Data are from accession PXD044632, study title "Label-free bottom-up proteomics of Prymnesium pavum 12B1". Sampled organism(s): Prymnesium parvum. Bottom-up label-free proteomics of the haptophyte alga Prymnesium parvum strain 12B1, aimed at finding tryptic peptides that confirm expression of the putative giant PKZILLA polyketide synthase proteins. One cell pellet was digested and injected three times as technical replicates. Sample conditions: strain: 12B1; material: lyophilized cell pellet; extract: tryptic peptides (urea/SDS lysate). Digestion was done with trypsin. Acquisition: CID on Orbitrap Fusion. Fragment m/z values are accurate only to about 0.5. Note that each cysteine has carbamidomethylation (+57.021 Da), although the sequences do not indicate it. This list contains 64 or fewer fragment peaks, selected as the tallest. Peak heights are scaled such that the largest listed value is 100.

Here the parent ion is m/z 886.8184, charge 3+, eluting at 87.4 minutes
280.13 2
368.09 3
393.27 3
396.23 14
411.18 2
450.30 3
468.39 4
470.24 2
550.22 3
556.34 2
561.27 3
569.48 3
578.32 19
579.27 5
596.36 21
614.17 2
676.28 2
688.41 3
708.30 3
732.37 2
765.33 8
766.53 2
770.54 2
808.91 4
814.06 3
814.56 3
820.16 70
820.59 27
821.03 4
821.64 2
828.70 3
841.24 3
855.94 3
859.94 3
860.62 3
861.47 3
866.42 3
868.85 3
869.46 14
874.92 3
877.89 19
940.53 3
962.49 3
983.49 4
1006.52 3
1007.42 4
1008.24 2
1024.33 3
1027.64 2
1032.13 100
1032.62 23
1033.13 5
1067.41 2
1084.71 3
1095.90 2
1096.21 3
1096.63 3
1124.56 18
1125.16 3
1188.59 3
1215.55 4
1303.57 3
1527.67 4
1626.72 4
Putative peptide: SLPIGQPPVTADSSGALLGAAAKPQVGR (prob. 0.60)
Neutral mass: 2657.433 Da
Explained peaks:
| m/z | ion |
|---|---|
| 280.13 | b_3-H2O |
| 393.27 | b_4-H2O |
| 396.23 | b_8^2 |
| 411.18 | b_4 |
| 450.30 | b_5-H2O |
| 468.39 | b_5 |
| 556.34 | y_5 |
| 578.32 | b_6-H2O |
| 596.36 | b_6 |
| 820.16 | y_26^3 |
| 983.49 | y_21^2 |
| 1032.13 | y_22^2 |
| 1096.21 | y_23^2 |
| 1124.56 | y_24^2 |